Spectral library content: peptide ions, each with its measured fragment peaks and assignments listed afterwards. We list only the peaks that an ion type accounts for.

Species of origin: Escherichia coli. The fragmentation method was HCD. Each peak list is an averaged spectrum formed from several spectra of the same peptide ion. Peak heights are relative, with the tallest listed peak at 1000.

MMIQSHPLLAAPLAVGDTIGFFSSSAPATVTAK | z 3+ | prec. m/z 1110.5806
687.4036 / 1000 <y7>
1193.6163 / 928 <b11>
1370.6945 / 746 <y14>
1019.5359 / 567 <y11>
1166.6050 / 508 <y12>
319.1984 / 351 <y3>
932.5049 / 336 <y10>
737.8985 / 318 <b14^2+>
758.4411 / 316 <y8>
1122.5792 / 305 <b10>
1474.7924 / 284 <b14>
845.4727 / 265 <y9>
1313.6713 / 227 <y13>
702.3817 / 214 <b13^2+>
1403.7501 / 210 <b13>
645.8379 / 198 <b12^2+>
1051.5432 / 173 <b9>
728.3206 / 142 <b6>
597.3129 / 139 <b11^2+>
519.3120 / 132 <y5>
418.2658 / 130 <y4>
787.4354 / 122 <b15^2+>
274.1034 / 119 <int GDT>
553.2977 / 112 <int PLAVGD>
923.9814 / 110 <b18^2+>
1483.7802 / 108 <y15>
381.2494 / 98 <int PLAV>
938.4580 / 87 <b8>
1756.8730 / 82 <y18>
252.1344 / 70 <int PAT-18>
914.9740 / 69 <b18-18^2+>
263.0880 / 66 <b2>
270.1449 / 63 <int PAT>
1630.8766 / 60 <b16>
710.3090 / 60 <b6-18>
256.0927 / 60 <int GDT-18>
1352.6821 / 59 <y14-18>
373.1711 / 59 <int VGDT>
700.3263 / 59 <a6>
341.1817 / 58 <int APAT>
669.3923 / 49 <y7-18>
1745.9033 / 48 <b17>
242.1497 / 37 <int IQ>
How sure: very strong, 99%

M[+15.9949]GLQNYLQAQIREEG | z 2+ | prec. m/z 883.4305
1043.5463 / 1000 <y9>
930.4637 / 894 <y8>
802.4052 / 798 <y7>
318.1479 / 749 <b3>
1320.6530 / 732 <y11>
490.2255 / 516 <y4>
1206.6082 / 496 <y10>
136.0754 / 476 <immonium Y>
1448.7123 / 470 <y12>
205.0641 / 458 <b2>
731.3691 / 385 <y6>
603.3087 / 304 <y5>
446.2045 / 217 <b4>
290.1528 / 192 <a3>
723.3108 / 184 <b6>
101.0714 / 179 <immonium Q>
913.4396 / 176 <y8-17>
1026.5129 / 170 <y9-17>
560.2477 / 169 <b5>
1431.6893 / 167 <y12-17>
254.1498 / 157 <b3-64>
543.2181 / 148 <b5-17>
706.2851 / 147 <b6-17>
659.3080 / 137 <b6-64>
1303.6190 / 116 <y11-17>
836.3996 / 113 <b7>
299.1702 / 107 <int GLQ>
382.2087 / 96 <b4-64>
171.1126 / 88 <int GL>
243.1080 / 87 <int QN>
177.0688 / 85 <a2>
102.0551 / 83 <immonium E>
772.3909 / 80 <b13-18^2+>
496.2526 / 78 <b5-64>
187.0709 / 77 <y2-18>
How sure: very strong, 99%